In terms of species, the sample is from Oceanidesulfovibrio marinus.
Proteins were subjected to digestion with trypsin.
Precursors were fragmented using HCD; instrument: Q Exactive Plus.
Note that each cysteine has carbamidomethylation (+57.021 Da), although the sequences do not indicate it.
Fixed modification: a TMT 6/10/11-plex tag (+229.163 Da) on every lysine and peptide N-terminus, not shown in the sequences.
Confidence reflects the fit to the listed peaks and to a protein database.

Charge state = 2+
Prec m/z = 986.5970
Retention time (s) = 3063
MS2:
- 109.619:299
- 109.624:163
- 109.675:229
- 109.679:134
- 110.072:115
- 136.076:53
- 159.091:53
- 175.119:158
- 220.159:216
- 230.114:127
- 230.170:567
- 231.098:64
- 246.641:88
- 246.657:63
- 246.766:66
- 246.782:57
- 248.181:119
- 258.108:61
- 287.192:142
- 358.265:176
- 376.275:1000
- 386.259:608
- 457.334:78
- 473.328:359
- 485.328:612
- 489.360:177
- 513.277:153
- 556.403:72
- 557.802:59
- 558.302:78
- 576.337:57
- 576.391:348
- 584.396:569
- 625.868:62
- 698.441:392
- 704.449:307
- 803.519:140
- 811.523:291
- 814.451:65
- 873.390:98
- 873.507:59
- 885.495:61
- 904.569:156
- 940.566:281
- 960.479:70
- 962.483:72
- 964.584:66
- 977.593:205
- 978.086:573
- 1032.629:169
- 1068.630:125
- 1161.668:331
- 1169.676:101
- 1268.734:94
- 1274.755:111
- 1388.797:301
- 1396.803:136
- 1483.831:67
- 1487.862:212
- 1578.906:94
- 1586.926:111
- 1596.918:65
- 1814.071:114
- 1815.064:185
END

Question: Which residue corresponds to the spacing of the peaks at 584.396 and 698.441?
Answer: With a residue mass of 114.043, asparagine (N) matches the gap of 114.045.

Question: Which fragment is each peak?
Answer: y1 (376.28) | y2 (489.36) | y3 (576.39) | y4 (704.45) | y5 (803.52) | y6 (904.57) | y7 (1032.63) | y8 (1161.67) | y9 (1274.76) | y10 (1388.80) | y11 (1487.86) | y12 (1586.93) | b1 (287.19) | b2 (386.26) | b3 (485.33) | b4 (584.40) | b5 (698.44) | b6 (811.52) | b7 (940.57) | b8 (1068.63) | b9 (1169.68) | b10 (1268.73) | b11 (1396.80) | b12 (1483.83) | b13 (1596.92) | b13-H2O (1578.91) | a2 (358.27) | a3 (457.33) | a4 (556.40) | parent-H2O++ (977.59) | parent-NH3++ (978.09) | internal-QT (230.11) | internal-EQ (258.11) | whole tag (230.17)

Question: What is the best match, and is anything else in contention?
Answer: GVVVNIEQTVQSIK
Estimated confidence: 0.99

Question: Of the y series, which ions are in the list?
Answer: y1, y2, y3, y4, y5, y6, y7, y8, y9, y10, y11 and y12.

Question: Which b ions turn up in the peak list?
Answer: b1, b2, b3, b4, b5, b6, b7, b8, b9, b10, b11, b12 and b13.